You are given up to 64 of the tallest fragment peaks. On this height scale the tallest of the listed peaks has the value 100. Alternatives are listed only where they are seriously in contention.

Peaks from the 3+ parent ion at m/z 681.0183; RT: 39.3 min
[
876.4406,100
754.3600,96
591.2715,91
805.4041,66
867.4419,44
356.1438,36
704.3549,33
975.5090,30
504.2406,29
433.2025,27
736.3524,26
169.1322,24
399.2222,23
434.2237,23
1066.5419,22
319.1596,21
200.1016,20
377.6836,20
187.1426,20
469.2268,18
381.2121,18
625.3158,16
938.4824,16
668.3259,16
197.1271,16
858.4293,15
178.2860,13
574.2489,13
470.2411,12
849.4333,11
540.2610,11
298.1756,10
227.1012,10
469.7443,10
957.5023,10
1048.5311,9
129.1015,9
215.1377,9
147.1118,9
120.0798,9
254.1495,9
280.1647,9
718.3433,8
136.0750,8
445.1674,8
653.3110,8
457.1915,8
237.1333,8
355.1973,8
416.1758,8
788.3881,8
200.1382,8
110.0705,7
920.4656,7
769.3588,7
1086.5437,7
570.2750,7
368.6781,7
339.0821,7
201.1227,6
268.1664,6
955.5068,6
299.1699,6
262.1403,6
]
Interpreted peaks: {"y9": 876.44, "b7": 754.36, "y6": 591.27, "y8": 805.40, "b8": 867.44, "internal-PEE": 356.14, "y7": 704.35, "y10": 975.51, "y5": 504.24, "y4": 433.20, "b7-H2O": 736.35, "a2": 169.13, "b4": 399.22, "b10": 1066.54, "y3": 319.16, "internal-AQ": 200.10, "internal-TI-CO": 187.14, "internal-PEEI": 469.23, "b4-H2O": 381.21, "b6": 625.32, "b9": 938.48, "internal-PEEIAQ": 668.33, "b2": 197.13, "y9-H2O": 858.43, "y6-NH3": 574.25, "b8-H2O": 849.43, "internal-PEEIA": 540.26, "b3": 298.18, "internal-PE": 227.10, "y10-H2O": 957.50, "b10-H2O": 1048.53, "y1-H2O": 129.10, "internal-TI": 215.14, "y1": 147.11, "b3-H2O": 280.16, "internal-TPEE": 457.19, "y4-NH3": 416.18, "b9-H2O": 920.47, "y11-NH3": 1086.54, "internal-VT": 201.12, "internal-AQV": 299.17, "y2": 262.14}
Best candidate: PVTTPEEIAQVATISANGDK
Certainty: 99%
Modifications: none
Mass error: -2.2 ppm
Intensity explained: 83%
Bond coverage: 17 of 19
From protein: 60 kDa heat shock protein, mitochondrial (HSPD1, P10809)
Protein positions: 161-180
Measured neutral mass: 2040.033 Da
Order not shown by the fragments: P1-V2, P5-E6

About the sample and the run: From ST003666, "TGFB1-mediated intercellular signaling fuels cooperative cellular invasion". The biological source of the sample is Homo sapiens. Conditioned media from leader and follower cultures; label-free LC-MS/MS proteomics on Orbitrap Fusion Lumos, searched against human UniProtKB/Swiss-Prot. The proteins underwent trypsin digestion. Spectra were recorded on Thermo Orbitrap Fusion Lumos Tribrid using HCD fragmentation.